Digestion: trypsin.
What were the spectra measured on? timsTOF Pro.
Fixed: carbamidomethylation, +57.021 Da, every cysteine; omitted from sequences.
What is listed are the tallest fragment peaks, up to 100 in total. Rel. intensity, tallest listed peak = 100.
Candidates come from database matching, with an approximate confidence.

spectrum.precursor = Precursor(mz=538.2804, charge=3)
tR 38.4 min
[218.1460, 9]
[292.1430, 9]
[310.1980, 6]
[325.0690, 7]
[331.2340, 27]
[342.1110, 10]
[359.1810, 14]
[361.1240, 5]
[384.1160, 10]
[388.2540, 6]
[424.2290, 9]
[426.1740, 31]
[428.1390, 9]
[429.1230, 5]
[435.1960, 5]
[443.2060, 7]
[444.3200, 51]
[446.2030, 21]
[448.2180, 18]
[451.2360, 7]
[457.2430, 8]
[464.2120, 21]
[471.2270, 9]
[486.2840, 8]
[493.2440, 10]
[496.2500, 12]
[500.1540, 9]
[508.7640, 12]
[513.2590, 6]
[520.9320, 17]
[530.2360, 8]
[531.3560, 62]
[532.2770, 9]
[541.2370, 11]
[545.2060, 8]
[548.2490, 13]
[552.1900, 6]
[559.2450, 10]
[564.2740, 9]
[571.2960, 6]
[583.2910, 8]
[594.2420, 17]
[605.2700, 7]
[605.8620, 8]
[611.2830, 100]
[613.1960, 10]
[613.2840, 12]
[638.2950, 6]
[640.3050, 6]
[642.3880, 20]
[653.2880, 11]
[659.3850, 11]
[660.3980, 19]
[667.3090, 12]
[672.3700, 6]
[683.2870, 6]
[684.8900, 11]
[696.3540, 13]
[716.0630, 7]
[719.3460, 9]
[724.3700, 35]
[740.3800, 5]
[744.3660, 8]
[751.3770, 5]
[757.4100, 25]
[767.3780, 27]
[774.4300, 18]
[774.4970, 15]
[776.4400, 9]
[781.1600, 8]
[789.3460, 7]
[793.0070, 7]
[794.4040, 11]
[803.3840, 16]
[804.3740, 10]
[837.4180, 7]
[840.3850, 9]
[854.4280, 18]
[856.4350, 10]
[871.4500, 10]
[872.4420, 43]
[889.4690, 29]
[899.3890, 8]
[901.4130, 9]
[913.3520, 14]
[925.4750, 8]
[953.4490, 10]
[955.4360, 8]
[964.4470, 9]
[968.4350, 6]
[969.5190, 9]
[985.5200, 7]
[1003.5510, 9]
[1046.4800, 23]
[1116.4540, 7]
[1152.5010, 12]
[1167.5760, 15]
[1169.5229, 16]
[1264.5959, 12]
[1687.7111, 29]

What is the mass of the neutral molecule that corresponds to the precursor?
Result 1611.819 Da; calc: (m/z − 1.00728) × 3.

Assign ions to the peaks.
{"218.1460": "y2 +AK", "331.2340": "y3 +L", "444.3200": "y4 +I", "531.3560": "y5 +S", "660.3980": "y6 +E", "774.4300": "y7 +N", "889.4690": "y8 +D", "464.2120": "b4", "611.2830": "b5 +F", "724.3700": "b6 +L", "953.4490": "b8 +DN", "1169.5229": "b10 +ES", "642.3880": "y6-H2O", "757.4100": "y7-NH3", "871.4500": "y8-H2O", "872.4420": "y8-NH3", "985.5200": "y9-NH3", "446.2030": "b4-H2O", "1152.5010": "b10-NH3", "1264.5959": "b11-H2O", "583.2910": "a5", "532.2770": "precursor-H2O 3+"}

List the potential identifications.
GKYDFLDNESILAK, very strong

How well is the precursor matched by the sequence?
Taking 538.2788 as the calculated m/z, the error equals +3.1 ppm.

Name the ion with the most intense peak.
The m/z 611.2830 peak is b5, meaning the first 5 residues (GKYDF), charge 1+.

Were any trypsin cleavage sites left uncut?
1 skipped, after K2.